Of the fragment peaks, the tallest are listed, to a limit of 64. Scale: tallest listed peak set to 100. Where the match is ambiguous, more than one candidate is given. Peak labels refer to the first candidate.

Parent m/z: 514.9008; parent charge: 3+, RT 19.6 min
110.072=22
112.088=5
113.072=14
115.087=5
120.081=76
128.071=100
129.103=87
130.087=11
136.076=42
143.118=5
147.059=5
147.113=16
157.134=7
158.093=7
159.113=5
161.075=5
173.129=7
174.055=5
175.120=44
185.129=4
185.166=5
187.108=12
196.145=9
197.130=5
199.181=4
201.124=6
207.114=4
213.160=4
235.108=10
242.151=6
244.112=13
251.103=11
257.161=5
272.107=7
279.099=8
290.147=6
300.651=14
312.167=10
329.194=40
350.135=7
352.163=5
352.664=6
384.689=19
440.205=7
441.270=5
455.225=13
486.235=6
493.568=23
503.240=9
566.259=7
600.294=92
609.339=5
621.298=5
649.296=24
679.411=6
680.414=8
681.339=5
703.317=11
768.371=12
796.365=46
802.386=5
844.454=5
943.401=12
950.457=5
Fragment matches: 175.120 y1; 329.194 y3; 503.240 y4; 600.294 y5; 300.651 y5^2; 486.235 b4; 649.296 b5; 796.365 b6; 943.401 b7; 158.093 y1-NH3; 312.167 y3-NH3; 235.108 b4-NH3^2; 187.108 a2; 621.298 a5; 768.371 a6; 493.568 parent-CH4SO^3; 244.112 internal-PC[+71.0371]-CO; 251.103 internal-DY-CO; 272.107 internal-PC[+71.0371]; 279.099 internal-DY; 112.088 immonium R-NH3; 120.081 immonium F; 136.076 immonium Y
Sequences that fit:
1. DVRDYFM[+15.9949]PC[+71.0371]PGR (probable)
Modifications: oxidation on M7 and propionamide on C9
Precursor mass error: +3.3 ppm
Bonds covered: 7 of 11
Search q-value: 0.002
Protein's organism: Homo sapiens
Observed mass: 1541.681 Da

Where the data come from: The origin of the sample is Homo sapiens. Conditions of this sample: material: pulmonary fibroblasts; fraction: gel band 7; extract: silver-stained gel band, in-gel tryptic digest. Cleavage enzyme: trypsin. Which instrument and fragmentation? Orbitrap Eclipse and HCD.